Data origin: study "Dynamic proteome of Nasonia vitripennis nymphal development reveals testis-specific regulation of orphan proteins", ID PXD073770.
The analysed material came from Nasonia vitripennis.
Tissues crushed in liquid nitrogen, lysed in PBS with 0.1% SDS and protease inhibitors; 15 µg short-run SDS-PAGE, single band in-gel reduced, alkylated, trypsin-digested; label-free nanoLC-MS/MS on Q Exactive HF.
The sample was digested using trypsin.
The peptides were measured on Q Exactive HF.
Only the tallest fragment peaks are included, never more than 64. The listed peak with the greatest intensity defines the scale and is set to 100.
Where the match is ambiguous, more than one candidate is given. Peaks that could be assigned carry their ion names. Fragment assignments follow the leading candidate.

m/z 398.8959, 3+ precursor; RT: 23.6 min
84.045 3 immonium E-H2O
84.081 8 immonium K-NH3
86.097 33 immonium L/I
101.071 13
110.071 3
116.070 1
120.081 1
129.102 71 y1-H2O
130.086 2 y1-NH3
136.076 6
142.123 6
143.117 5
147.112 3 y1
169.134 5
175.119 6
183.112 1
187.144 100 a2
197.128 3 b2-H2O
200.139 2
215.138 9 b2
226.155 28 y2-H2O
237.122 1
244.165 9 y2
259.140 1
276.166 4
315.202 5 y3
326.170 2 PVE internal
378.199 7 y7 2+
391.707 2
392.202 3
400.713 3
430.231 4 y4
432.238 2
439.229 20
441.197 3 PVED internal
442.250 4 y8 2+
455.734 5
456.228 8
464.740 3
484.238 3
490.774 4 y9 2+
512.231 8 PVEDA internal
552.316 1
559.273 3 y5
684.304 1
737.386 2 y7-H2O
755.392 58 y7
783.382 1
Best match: TIPKPVEDAPK (99%)
Mass error: +0.2 ppm
Matched intensity: 78%
Source protein: transketolase (100115215, A0A7M7G1J0)
Taxon: Nasonia vitripennis
Neutral mass: 1193.666 Da